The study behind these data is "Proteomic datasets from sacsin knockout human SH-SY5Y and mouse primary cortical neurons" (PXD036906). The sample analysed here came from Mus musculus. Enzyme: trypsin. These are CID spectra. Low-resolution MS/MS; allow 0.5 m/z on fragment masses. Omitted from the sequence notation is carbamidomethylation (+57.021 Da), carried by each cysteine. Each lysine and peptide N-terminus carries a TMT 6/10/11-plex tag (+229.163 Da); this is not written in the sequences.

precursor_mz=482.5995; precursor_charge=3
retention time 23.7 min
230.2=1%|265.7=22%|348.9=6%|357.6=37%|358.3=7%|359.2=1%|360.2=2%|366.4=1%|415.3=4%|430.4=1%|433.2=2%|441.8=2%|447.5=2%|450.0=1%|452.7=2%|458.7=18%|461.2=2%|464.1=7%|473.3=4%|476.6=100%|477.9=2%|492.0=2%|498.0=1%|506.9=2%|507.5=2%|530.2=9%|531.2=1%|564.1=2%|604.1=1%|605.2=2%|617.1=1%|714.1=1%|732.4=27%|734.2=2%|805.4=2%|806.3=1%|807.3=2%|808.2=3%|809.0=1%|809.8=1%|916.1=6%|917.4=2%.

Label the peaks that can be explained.
265.7 y3^2, 357.6 y5^2, 433.2 y2, 441.8 y7^2, 458.7 b7^2, 476.6 p-H2O^3, 530.2 y3, 531.2 y3+i, 732.4 b5, 916.1 b7

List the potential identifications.
CSSPAPSPGK, 98%